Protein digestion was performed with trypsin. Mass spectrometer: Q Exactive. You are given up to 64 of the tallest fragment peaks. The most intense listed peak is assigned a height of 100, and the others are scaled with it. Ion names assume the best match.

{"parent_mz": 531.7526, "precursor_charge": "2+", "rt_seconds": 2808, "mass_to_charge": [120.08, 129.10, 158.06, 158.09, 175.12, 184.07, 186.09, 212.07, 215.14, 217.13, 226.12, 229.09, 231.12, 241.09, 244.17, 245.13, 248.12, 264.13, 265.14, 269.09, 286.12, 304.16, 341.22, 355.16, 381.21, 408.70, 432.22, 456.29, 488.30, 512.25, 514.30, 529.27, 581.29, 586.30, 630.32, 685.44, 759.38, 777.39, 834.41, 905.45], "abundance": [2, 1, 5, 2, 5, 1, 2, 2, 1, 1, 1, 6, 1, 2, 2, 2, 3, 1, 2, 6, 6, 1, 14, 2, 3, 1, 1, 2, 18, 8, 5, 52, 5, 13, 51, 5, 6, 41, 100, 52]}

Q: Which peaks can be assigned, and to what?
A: y1+ 175.12; y2+ 304.16; y3+ 432.22; y4+ 529.27; y4++ 265.14; y5+ 630.32; y6+ 777.39; y7+ 834.41; y8+ 905.45; b1+ 158.06; b2+ 229.09; b3+ 286.12; y1-NH3+ 158.09; y4-NH3+ 512.25; y6-H2O+ 759.38; y7-H2O++ 408.70; b2-NH3+ 212.07; b3-NH3+ 269.09; PQ internal 226.12; PQE internal 355.16; Imm-F 120.08

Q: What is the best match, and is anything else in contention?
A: (+43.01)-NAGFTPQER [highly likely, 85%]